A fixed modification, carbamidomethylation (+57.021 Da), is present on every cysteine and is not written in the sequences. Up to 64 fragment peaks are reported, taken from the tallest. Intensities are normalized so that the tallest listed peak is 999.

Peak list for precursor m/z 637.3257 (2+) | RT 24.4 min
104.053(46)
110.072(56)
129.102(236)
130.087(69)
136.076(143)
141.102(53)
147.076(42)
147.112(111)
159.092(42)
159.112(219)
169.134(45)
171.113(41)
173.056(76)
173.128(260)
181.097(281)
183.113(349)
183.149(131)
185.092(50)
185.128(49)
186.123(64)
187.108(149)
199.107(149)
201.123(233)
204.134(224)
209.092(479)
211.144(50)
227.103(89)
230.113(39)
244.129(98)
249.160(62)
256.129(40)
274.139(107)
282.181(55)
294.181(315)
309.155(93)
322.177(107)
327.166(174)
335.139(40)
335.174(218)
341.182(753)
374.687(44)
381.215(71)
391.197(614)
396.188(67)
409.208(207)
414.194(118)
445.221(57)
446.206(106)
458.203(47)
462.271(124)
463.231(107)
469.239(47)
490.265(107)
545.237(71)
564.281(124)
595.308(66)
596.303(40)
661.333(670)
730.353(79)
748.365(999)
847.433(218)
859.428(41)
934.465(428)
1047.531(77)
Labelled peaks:
- y1 +K, 147.112
- y2 +G, 204.134
- y3 +M, 335.174
- y4 +Q, 463.231
- y5 +T, 564.281
- y6 +P, 661.333
- y7 +S, 748.365
- y7^2, 374.687
- y8 +V, 847.433
- y9 +S, 934.465
- b2 +EP, 227.103
- y1-18, 129.102
- y1-17, 130.087
- y2-18, 186.123
- y2-17, 187.108
- y4-18, 445.221
- y4-17, 446.206
- y7-18, 730.353
- b2-18, 209.092
- b3-18, 322.177
- b4-18, 409.208
- b6-18, 595.308
- a2, 199.107
- internal IS-28, 173.128
- internal IS-18, 183.113
- internal PI-28, 183.149
- internal SP, 185.092
- internal IS, 201.123
- internal PI, 211.144
- internal TQ, 230.113
- internal SVS-18, 256.129
- internal SVS, 274.139
- internal PTQ-18, 309.155
- internal PTQ, 327.166
- internal PTQM, 458.203
- Imm-M, 104.053
Interpretation: EPISVSPTQMGK
Est. probability: 0.99
Chemical formula: C54H92N14O19S
Calculated mass: 1272.6384 Da
Matched intensity: 64%
Taxon: Salmo salar
Residues whose order the peaks leave open: E1-P2

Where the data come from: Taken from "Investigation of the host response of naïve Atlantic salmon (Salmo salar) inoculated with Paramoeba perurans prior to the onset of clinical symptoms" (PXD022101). Species: Salmo salar. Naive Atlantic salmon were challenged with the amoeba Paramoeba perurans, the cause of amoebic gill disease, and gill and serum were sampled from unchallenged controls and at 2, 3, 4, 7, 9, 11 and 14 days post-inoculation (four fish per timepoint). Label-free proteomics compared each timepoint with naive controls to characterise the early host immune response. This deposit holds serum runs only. Serum diluted in Tris/SDS buffer, reduced with DTT, FASP clean-up, iodoacetamide alkylation, trypsin digestion, C18 StageTip desalting; 60 min C18 nanoLC gradient, Q Exactive data-dependent top-12 HCD, label-free. Sample details: material: blood serum. Proteolysis: trypsin. Data were collected with HCD fragmentation on Q Exactive.